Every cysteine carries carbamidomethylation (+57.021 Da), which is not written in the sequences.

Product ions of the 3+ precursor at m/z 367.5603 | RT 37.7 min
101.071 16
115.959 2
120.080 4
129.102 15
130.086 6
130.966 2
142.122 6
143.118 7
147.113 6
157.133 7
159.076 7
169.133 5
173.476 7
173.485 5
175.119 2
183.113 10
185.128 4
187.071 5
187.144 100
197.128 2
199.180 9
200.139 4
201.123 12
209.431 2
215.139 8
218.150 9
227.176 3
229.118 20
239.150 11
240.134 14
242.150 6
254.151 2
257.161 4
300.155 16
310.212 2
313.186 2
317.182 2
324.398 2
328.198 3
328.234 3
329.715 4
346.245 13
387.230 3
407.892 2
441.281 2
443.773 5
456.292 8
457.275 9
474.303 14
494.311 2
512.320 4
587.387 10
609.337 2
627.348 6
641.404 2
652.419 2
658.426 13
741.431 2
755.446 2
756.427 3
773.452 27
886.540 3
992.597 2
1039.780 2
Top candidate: TLLDALQKAK (confidence 99%)
Mods: none
Molecular formula: C49H89N13O15
Calculated mass: 1099.6601 Da
Backbone bonds with an ion: 8 of 9
Protein: Large ribosomal subunit protein uL1 (rplA, T0BPA1)
Taxon: Alicyclobacillus acidoterrestris
Residues the ladder does not order: T1-L2
Fragment ions:
a2 187.144
y7 773.452
int. LD 229.118
imm. Q 101.071
int. LDA 300.155
y1-H2O 129.102
y4 474.303
y3 346.245
y6 658.426
y2-NH3 201.123
y5 587.387
y2 218.150
int. LL-CO 199.180
y4-NH3 457.275
y4-H2O 456.292
b2 215.139
int. AL-CO 157.133
int. DA-CO 159.076
int. LQ 242.150
y1 147.113
y1-NH3 130.086
int. DA 187.071
y8²⁺ 443.773
int. AL 185.128
y2-H2O 200.139
int. QK 257.161
y6²⁺ 329.715
y7-NH3 756.427
y7²⁺ 387.230
y3-H2O 328.234
int. QKA 328.198
int. LL 227.176
y8 886.540
int. ALQK 441.281
b2-H2O 197.128
b3-H2O 310.212
y6-NH3 641.404
y7-H2O 755.446
int. ALQ 313.186

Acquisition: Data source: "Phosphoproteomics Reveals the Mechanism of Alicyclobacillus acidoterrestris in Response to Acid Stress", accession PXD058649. This sample is of Alicyclobacillus acidoterrestris origin. Recorded for this sample: material: cells; medium: AAM medium. Cleavage enzyme: trypsin. Fragmentation: HCD; instrument: Q Exactive HF.